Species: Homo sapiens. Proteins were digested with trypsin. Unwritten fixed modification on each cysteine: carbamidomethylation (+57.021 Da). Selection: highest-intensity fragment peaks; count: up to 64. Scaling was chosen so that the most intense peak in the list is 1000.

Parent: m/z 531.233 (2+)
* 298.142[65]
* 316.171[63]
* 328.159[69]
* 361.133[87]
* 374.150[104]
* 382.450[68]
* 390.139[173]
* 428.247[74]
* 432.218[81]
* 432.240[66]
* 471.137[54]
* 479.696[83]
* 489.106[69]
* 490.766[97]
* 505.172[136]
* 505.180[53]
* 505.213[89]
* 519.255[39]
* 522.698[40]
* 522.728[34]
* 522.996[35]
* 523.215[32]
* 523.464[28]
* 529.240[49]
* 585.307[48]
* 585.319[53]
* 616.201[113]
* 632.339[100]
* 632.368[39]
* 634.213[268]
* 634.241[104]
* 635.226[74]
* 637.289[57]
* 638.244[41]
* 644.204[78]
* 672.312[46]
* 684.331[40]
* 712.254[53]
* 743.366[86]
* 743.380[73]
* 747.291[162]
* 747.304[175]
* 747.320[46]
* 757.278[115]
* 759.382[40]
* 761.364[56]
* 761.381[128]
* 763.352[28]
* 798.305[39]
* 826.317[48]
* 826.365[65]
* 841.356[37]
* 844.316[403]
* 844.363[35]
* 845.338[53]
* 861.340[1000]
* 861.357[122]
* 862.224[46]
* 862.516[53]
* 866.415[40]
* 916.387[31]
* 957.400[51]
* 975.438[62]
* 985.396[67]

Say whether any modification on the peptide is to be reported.
Yes. Mods: phosphorylation on Y7.

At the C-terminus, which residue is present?
K (lysine).

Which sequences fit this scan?
SLNLEDY[+79.9663]K (99%)

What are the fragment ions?
861.340 y6 | 844.316 y6-NH3 | 634.213 y4 | 390.139 y2 | 747.291 y5 | 505.172 y3 | 616.201 y4-H2O | 374.150 y5 2+ | 428.247 b4 | 298.142 b3-NH3 | 957.400 y7-NH3 | 672.312 b6 | 522.728 prec-NH3 2+

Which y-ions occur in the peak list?
y2, y3, y4, y5 and y6.

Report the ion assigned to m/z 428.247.
The peak at m/z 428.247 is assigned to b4, which represents the first 4 residues (SLNL), charge 1+.

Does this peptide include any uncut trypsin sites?
None present.